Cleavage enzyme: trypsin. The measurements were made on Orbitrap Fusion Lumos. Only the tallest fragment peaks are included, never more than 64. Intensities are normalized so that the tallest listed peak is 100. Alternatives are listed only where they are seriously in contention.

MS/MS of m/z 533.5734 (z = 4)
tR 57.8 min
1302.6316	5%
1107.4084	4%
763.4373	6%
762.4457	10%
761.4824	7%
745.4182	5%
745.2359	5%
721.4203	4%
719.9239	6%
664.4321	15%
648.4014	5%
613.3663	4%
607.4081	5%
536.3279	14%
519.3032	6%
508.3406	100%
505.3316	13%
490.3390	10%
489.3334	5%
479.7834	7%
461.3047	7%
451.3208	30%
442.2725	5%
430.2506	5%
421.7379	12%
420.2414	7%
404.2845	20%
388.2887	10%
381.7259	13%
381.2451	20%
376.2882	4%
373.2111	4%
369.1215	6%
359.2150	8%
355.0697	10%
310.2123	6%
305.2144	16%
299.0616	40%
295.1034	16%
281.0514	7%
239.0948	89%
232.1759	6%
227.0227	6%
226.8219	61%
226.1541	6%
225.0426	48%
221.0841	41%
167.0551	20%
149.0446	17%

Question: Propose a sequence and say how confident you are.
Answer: TK(tmtpro)NNPVLIGEPGVGK(tmtpro), probability 0.99

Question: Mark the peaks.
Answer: 508.3406 y2; 451.3208 y1; 381.2451 y5²⁺; 305.2144 intact tag; 664.4321 y4; 536.3279 b7²⁺; 381.7259 b4²⁺; 421.7379 b5-NH3²⁺; 762.4457 b4; 761.4824 y5; 479.7834 b6²⁺; 310.2123 int. PVL; 607.4081 y3; 745.4182 b4-NH3; 430.2506 b5²⁺; 648.4014 b3; 373.2111 b4-NH3²⁺